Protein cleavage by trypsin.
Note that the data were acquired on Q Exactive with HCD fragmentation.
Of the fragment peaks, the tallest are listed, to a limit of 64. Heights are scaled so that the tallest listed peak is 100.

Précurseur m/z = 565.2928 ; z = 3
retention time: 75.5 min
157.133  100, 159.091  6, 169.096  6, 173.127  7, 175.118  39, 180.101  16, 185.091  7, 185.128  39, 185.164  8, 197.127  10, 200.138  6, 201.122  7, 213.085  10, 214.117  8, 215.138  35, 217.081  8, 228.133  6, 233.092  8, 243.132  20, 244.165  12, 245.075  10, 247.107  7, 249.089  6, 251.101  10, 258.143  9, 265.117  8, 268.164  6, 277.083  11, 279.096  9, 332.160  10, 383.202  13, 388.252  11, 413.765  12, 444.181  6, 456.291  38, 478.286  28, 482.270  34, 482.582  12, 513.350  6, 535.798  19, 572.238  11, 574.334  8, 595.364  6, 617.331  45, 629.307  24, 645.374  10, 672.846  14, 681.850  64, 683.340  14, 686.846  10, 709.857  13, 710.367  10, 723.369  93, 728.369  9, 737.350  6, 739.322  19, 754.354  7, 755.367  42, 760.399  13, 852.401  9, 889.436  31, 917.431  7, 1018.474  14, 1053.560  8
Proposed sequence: ALM(ox)EYDETLRPALR
Conf.: 0.99
Competing matches: none
Elemental formula: C73H120N20O24S; Matched intensity: 61%; Measured neutral mass: 1692.857 Da; Order taken from the database: A1-L2, T8-R10, P11-L13
Assignments:
| m/z | ion |
|---|---|
| 157.13 | a_2 |
| 169.10 | PA internal |
| 175.12 | y_1 |
| 185.13 | b_2 |
| 197.13 | TL-H2O internal |
| 215.14 | TL internal |
| 217.08 | DE-CO internal |
| 245.08 | DE internal |
| 249.09 | M(ox)E-CO internal |
| 251.10 | YD-CO internal |
| 268.16 | b_3-CH4SO |
| 277.08 | M(ox)E internal |
| 279.10 | YD internal |
| 332.16 | b_3 |
| 413.77 | y_7++ |
| 456.29 | y_4 |
| 478.29 | y_8++ |
| 535.80 | y_9++ |
| 595.36 | y_5-NH3 |
| 617.33 | y_10++ |
| 672.85 | y_11-H2O++ |
| 681.85 | y_11++ |
| 723.37 | y_12-CH4SO++ |
| 755.37 | y_12++ |
| 1018.47 | b_9-CH4SO |
| 1053.56 | y_9-NH3 |